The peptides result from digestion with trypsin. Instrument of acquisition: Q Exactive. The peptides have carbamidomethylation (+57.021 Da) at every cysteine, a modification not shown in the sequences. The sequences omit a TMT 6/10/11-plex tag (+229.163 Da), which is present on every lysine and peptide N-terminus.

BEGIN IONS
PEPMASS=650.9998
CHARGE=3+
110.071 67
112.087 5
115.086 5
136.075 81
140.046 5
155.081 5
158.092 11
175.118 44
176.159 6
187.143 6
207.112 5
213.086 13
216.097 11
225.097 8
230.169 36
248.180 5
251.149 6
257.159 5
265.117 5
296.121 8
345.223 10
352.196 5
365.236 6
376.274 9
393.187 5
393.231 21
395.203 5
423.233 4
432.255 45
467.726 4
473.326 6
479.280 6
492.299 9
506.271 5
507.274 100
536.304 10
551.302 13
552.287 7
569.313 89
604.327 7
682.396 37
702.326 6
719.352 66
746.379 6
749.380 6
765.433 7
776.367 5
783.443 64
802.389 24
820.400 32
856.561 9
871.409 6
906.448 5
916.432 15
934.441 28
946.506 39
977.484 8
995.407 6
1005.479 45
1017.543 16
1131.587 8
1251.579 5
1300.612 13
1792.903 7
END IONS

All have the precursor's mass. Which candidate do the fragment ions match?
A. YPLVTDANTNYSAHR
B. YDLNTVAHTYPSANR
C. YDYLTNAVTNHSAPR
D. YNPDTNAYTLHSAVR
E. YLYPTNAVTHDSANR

Answer: D

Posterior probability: 99%
Explained peaks:
mz,ion
110.071,imm H
112.087,imm R-NH3
136.075,imm Y
158.092,y1-NH3
175.118,y1
213.086,internal PD
216.097,internal TN
225.097,internal HS
230.169,tag ion
251.149,internal LH
257.159,y2-NH3
265.117,internal YT
345.223,y3
352.196,internal TLH
365.236,a1
393.231,b1
395.203,internal HSAV
432.255,y4
479.280,a2
507.274,b2
551.302,y5-H2O
552.287,y5-NH3
569.313,y5
604.327,b3
682.396,y6
702.326,b4-NH3
719.352,b4
765.433,y7-H2O
783.443,y7
802.389,b5-H2O
820.400,b5
906.448,a6
916.432,b6-H2O
934.441,b6
946.506,y8
977.484,a7
1005.479,b7
1017.543,y9
1131.587,y10
1251.579,b9-H2O